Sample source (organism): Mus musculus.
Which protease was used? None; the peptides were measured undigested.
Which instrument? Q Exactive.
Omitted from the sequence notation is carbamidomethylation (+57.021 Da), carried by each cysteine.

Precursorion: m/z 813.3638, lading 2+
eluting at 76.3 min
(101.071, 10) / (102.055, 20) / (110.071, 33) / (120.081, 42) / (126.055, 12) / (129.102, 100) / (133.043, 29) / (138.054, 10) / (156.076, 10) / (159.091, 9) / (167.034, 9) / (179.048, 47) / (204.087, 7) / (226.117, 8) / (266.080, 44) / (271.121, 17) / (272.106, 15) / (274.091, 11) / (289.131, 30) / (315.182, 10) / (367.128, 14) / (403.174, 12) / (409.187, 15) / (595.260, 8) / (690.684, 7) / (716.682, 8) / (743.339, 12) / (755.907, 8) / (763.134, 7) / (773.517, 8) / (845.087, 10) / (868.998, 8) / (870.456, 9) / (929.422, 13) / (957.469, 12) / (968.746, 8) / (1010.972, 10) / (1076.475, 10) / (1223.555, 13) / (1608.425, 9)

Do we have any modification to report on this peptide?
The answer is no.

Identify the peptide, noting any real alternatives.
CKNFFWKTFTSC, 99%

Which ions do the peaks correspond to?
120.08 -> imm F; 133.04 -> a1; 159.09 -> imm W; 179.05 -> y1; 266.08 -> y2; 271.12 -> b2-18; 272.11 -> b2-17; 289.13 -> b2; 315.18 -> int(WK); 367.13 -> y3; 403.17 -> b3; 409.19 -> int(NFF); 743.34 -> y6; 929.42 -> y7; 1076.48 -> y8; 1223.56 -> y9

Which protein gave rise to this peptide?
Somatostatin (Sst, P60041), residues 105 to 116.

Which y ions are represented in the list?
y1, y2, y3, y6, y7, y8 and y9.